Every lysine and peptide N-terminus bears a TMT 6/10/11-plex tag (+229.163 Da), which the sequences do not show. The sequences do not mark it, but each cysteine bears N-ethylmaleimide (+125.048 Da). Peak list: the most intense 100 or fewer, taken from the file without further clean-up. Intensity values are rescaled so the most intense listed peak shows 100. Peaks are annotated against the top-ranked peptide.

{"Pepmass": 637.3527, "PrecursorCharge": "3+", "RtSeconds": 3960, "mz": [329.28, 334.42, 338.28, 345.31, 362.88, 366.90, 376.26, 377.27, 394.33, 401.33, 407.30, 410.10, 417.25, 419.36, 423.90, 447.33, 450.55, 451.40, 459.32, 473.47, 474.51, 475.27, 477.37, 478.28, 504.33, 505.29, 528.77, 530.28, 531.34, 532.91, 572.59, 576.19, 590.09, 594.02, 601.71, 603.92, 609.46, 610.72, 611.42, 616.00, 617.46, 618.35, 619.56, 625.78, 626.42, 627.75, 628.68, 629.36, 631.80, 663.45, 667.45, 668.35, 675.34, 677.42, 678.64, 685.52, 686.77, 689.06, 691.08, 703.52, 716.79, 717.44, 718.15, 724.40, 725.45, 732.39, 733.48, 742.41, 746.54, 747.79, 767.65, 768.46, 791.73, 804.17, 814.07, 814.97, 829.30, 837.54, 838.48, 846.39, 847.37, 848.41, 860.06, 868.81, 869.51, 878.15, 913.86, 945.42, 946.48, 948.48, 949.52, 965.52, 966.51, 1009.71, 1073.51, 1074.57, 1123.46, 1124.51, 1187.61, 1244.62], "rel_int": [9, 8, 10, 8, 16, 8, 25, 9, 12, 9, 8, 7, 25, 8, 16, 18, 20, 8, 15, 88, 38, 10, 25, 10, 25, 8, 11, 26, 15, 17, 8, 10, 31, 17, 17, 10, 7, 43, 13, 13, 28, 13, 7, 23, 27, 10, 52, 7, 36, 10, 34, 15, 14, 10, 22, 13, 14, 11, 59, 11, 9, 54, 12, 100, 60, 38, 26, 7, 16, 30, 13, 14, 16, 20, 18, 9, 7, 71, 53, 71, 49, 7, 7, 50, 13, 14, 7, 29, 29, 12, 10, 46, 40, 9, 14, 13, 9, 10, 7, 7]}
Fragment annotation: y6 724.40; y7 837.54; b5 846.39; y6 isotope 725.45; b10^2+ 691.08; b13^2+ 868.81; b5 isotope 847.37; y8 965.52; b4 732.39; y5 667.45; y10^2+ 590.09; b11^2+ 747.79; b6 945.42; y4 530.28; y3 417.25; b2 504.33; b12^2+ 804.17; y9^2+ 532.91; b8^2+ 594.02; y6^2+ 362.88; y5 isotope 668.35; b7 1073.51; y7^2+ 419.36; y5^2+ 334.42; b2 isotope 505.29; b5-NH3 829.30
Suggested sequence: E(-18.01)YLDNVQLGHILER (prob. 0.85)
Molecular formula: C83[13C]4H137N22[15N]O25 | Precursor mass error: +5.3 ppm | Share of listed intensity explained: 41% | Protein: ATP-binding cassette sub-family D member 3 (Abcd3, P55096) | Measured neutral mass: 1909.036 Da | Residues the ladder does not order: E1-Y2, L3-D4

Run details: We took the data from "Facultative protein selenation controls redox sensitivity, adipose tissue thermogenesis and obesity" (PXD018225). Source organism: Mus musculus. Proteins were subjected to digestion with trypsin. Spectra were acquired by CID fragmentation; the instrument was LTQ Orbitrap Velos. The fragment scans are low resolution (about ±0.5 m/z).